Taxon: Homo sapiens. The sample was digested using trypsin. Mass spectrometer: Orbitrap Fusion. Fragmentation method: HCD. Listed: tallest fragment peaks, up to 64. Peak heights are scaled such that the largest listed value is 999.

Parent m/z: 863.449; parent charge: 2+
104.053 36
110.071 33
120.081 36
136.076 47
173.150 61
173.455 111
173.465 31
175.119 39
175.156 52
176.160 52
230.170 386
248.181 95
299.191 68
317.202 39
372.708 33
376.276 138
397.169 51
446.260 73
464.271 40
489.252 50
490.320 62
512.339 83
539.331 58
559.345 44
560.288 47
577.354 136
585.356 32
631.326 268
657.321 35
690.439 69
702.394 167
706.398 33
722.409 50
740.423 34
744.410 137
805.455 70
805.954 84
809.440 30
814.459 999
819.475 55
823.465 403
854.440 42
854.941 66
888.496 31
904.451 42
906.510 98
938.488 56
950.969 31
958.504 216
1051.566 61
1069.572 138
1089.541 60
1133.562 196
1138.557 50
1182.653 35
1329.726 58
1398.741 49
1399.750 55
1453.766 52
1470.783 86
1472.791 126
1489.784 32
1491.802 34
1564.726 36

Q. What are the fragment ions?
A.
y1 +K(tmt): 376.276
y2 +N: 490.320
y3 +S: 577.354
y4 +L: 690.439
y5 +E: 819.475
y6 +S: 906.510
y7 +Y: 1069.572
y8 +L: 1182.653
y9 +F: 1329.726
b1 +(tmt)-S(ph): 397.169
b3 +FL: 657.321
y6-H2O: 888.496
b2-H3PO4: 446.260
b3-H3PO4: 559.345
b4-H3PO4: 722.409
b5-H3PO4: 809.440
b6-H3PO4: 938.488
b7-H3PO4: 1051.566
precursor-H3PO4²⁺: 814.459
precursor-H2O²⁺: 854.440
precursor-NH3²⁺: 854.941
immonium F: 120.081
immonium Y: 136.076
intact tag: 230.170

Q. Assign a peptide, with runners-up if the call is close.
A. (tmt)-S(ph)FLYSELSNK(tmt)
Confidence: 99%